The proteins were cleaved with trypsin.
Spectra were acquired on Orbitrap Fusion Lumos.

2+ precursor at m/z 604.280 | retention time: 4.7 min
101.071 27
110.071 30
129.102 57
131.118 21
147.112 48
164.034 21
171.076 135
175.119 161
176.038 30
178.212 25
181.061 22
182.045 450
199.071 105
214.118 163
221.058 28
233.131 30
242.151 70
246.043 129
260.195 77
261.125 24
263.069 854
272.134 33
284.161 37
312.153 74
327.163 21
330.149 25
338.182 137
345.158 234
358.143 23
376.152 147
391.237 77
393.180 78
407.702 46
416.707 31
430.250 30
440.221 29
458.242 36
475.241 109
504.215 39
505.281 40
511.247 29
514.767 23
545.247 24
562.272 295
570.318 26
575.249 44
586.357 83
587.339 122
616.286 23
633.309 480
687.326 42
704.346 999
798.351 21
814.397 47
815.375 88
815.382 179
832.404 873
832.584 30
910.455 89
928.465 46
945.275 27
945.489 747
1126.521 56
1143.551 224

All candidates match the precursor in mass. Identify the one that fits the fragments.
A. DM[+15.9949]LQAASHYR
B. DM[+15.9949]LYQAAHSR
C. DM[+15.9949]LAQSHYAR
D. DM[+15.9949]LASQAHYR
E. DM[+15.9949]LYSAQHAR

It's A: DM[+15.9949]LQAASHYR.

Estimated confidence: high, 99%
Peak annotations: {"704.346": "y6", "832.404": "y7", "263.069": "b2", "945.489": "y8", "633.309": "y5", "562.272": "y4", "815.382": "y7-NH3", "175.119": "y1", "376.152": "b3", "338.182": "y2", "475.241": "y3", "199.071": "b2-CH4SO", "312.153": "b3-CH4SO", "242.151": "int. LQ", "814.397": "y7-H2O", "928.465": "y8-NH3", "407.702": "y7-H2O 2+", "575.249": "b5", "687.326": "y6-NH3", "504.215": "b4", "416.707": "y7 2+", "110.071": "immonium H", "233.131": "int. M[+15.9949]L-CO", "511.247": "b5-CH4SO", "101.071": "immonium Q", "261.125": "int. M[+15.9949]L", "545.247": "y4-NH3", "358.143": "b3-H2O", "616.286": "y5-NH3"}